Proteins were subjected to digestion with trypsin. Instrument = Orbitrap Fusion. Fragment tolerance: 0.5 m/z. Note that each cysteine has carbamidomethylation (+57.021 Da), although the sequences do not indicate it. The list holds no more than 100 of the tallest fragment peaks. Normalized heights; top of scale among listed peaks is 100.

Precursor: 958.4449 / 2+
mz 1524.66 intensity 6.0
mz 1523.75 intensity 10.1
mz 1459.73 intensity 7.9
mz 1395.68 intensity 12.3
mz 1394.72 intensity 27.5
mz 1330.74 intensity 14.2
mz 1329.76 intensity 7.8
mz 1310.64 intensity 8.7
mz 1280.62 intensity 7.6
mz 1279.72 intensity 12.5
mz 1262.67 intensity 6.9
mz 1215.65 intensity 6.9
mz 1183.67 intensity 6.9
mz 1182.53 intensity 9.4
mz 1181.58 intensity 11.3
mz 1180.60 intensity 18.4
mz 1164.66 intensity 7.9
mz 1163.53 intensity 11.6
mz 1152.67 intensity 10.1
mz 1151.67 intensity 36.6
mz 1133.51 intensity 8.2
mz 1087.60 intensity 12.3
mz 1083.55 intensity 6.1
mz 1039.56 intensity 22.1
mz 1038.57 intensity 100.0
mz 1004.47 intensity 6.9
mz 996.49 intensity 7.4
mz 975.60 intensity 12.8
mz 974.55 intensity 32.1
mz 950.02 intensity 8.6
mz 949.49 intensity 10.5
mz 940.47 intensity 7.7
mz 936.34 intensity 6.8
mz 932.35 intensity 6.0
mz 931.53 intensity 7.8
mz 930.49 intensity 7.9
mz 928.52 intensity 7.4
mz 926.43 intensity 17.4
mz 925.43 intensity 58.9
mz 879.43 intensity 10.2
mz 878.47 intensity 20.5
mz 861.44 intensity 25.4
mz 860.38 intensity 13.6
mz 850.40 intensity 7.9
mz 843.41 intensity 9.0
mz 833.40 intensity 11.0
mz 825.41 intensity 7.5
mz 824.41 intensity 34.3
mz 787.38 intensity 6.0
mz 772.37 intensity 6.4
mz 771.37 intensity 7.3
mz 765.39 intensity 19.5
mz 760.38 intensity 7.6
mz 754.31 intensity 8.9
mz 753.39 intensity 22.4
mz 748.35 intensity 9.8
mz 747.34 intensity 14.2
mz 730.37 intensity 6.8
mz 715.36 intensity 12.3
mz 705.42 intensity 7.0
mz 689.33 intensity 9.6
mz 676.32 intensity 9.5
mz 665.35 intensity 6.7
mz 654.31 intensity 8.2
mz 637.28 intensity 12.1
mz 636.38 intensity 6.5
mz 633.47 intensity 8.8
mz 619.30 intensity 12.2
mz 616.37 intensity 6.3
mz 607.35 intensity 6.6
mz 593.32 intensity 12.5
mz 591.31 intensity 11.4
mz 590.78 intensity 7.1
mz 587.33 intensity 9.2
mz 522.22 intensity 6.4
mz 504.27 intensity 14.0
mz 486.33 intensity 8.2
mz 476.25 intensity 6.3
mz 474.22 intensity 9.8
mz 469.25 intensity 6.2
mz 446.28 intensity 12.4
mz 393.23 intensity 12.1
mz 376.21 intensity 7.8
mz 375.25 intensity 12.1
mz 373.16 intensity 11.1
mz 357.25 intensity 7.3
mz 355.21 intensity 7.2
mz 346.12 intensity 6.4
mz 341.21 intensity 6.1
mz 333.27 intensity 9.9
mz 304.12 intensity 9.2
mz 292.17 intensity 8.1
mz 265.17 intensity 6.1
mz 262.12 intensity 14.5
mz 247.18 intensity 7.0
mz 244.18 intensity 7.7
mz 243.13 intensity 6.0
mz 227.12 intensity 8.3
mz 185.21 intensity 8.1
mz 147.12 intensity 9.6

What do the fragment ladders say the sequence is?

The 2+ precursor ion, m/z 958.4449, has neutral mass 1914.875 Da.

y series from the C-terminal end, starting value H2O + H+ (19.018):
y1 147.12: +128.10 = K/Q
y2 262.12: +115.00 = D
y3 333.27: +71.15 = A
y4 446.28: +113.01 = L/I
y5 593.32: +147.04 = a mass that would fit F, or M(+15.99)
y6 753.39: +160.07 = C(+57.02)
y7 824.41: +71.02 = A
y8 925.43: +101.02 = T
y9 1038.57: +113.14 = L/I
y10 1151.67: +113.10 = L/I
y11 1279.72: +128.05 = K/Q
y12 1394.72: +115.00 = D
y13 1523.75: +129.03 = E
Delta mass, final y ion to intact peptide (MH+): 392.13 = residues left unassigned

b series, read from the N-terminus, beginning at a proton (1.007):
b ion 292.17: +291.16 = possibly C(+57.02) + M, or K/Q + Y (order not shown)
b ion 393.23: +101.06 = T
b ion 522.22: +128.99 = E
b ion 637.28: +115.06 = D
b ion 765.39: +128.11 = K/Q
b ion 878.47: +113.08 = L/I
b ion 1163.53: +285.06 = possibly E + R, or V + W (order not shown)

These singly charged ions give only part of the sequence: [gap 291.16]TED(K/Q)LLTAC[gap 147.04]LAD(K/Q). L = Leu or Ile.

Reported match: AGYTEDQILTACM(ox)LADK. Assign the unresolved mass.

AGY accounts for the 291.16 gap (calc. 291.122).
M(ox) accounts for the 147.04 gap (calc. 147.035).
Whole peptide: calculated 1914.870 Da, measured 1914.875.

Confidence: 99%
Annotation:
1038.57 y9
925.43 y8
1151.67 y10
824.41 y7
974.55 b9-NH3
1394.72 y12
861.44 b8-NH3
753.39 y6
1039.56 y9 iso1
878.47 b8
765.39 b7
926.43 y8 iso1
262.12 y2
747.34 b7-H2O
504.27 b5-H2O
860.38 b8-H2O
975.60 b9-NH3 iso1
593.32 y5
1279.72 y11
446.28 y4
1395.68 y12 iso1
619.30 b6-H2O
375.25 b4-H2O
393.23 b4
637.28 b6
1163.53 b11
949.49 precursor-H2O^2
879.43 b8 iso1
1152.67 y10 iso1
1523.75 y13
333.27 y3
147.12 y1
754.31 y6 iso1
292.17 b3
1164.66 b11 iso1
850.40 a8
244.18 y2-H2O
1280.62 y11 iso1
825.41 y7 iso1
1262.67 y11-NH3
522.22 b5
1524.66 y13 iso1